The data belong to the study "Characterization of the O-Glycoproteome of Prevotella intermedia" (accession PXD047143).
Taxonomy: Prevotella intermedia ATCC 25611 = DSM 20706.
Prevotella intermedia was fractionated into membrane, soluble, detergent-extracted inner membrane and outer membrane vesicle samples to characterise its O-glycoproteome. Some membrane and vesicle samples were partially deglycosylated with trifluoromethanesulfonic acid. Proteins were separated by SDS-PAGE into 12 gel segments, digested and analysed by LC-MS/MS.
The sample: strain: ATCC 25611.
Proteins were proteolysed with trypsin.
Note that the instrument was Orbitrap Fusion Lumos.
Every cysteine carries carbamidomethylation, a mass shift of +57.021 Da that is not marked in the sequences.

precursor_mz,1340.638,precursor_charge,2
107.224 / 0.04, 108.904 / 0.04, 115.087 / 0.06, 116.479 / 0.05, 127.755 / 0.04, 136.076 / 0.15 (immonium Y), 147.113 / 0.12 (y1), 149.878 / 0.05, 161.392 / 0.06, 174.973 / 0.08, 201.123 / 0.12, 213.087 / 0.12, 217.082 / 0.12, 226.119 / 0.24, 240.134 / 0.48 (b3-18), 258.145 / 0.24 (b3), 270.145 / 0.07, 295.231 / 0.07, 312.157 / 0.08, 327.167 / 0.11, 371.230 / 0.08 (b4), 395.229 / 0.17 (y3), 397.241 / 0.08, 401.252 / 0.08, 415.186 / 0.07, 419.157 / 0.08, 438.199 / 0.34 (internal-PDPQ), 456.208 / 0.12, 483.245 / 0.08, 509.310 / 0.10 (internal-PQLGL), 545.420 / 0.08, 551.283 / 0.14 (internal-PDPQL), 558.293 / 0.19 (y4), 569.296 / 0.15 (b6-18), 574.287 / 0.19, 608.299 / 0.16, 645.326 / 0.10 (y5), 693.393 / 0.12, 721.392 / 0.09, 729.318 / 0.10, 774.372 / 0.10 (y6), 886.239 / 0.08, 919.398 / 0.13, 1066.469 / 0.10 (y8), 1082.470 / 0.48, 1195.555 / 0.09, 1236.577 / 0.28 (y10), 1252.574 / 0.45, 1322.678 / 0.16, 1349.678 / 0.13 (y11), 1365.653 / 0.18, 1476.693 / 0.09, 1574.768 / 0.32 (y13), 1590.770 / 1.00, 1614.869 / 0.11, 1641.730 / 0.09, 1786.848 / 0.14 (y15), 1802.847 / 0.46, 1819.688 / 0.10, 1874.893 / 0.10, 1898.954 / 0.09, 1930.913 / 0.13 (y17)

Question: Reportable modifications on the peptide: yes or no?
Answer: No modifications to list.

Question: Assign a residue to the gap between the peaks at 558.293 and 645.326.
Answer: The residue matching the gap of 87.033 is serine (S), residue mass 87.032.

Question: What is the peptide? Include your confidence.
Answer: GSLLSEYGSPDPQLGLYEESYTFK
Confidence in the match: confident, 99%
Close rivals: -